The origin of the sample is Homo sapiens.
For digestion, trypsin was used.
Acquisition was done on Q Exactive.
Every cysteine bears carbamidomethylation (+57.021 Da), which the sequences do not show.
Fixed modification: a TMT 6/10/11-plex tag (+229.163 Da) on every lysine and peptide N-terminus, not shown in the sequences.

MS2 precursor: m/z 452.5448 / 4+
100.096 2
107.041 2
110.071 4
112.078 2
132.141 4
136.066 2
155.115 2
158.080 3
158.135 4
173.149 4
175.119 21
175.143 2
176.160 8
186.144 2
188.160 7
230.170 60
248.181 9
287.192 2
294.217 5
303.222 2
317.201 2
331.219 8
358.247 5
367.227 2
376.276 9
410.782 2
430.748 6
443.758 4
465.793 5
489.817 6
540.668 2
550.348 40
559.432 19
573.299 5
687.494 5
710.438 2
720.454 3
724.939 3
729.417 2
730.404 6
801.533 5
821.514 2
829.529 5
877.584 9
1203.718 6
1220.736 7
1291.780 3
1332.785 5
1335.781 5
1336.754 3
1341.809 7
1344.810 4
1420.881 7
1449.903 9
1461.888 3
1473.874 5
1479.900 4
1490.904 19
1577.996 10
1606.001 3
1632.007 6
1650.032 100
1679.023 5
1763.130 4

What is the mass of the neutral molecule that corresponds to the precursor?
From (m/z − 1.00728) × 4 we get 1806.150 Da.

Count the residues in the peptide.
Residue count: 8.

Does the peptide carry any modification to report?
No modification to report.

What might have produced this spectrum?
KQNTGSKK
Assignment confidence: high
Could also be: nothing close

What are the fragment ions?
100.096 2 none
107.041 2 none
110.071 4 none
112.078 2 none
132.141 4 none
136.066 2 none
155.115 2 none
158.080 3 none
158.135 4 none
173.149 4 none
175.119 21 none
175.143 2 none
176.160 8 none
186.144 2 none
188.160 7 none
230.170 60 cleaved tag
248.181 9 none
287.192 2 none
294.217 5 b1^2+
303.222 2 none
317.201 2 none
331.219 8 none
358.247 5 b2^2+
367.227 2 none
376.276 9 y1
410.782 2 y3^2+
430.748 6 none
443.758 4 none
465.793 5 b4^2+
489.817 6 y5^2+
540.668 2 none
550.348 40 none
559.432 19 a1
573.299 5 none
687.494 5 a2
710.438 2 none
720.454 3 none
724.939 3 none
729.417 2 none
730.404 6 none
801.533 5 a3
821.514 2 none
829.529 5 b3
877.584 9 y4
1203.718 6 y7-NH3
1220.736 7 y7
1291.780 3 none
1332.785 5 none
1335.781 5 none
1336.754 3 none
1341.809 7 none
1344.810 4 none
1420.881 7 none
1449.903 9 none
1461.888 3 none
1473.874 5 none
1479.900 4 none
1490.904 19 none
1577.996 10 none
1606.001 3 none
1632.007 6 none
1650.032 100 none
1679.023 5 none
1763.130 4 none

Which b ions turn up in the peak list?
b1, b2, b3 and b4.

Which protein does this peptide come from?
Heterogeneous nuclear ribonucleoprotein U (HNRNPU, Q00839), residues 682 to 689.

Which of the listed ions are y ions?
y1, y3, y4, y5 and y7.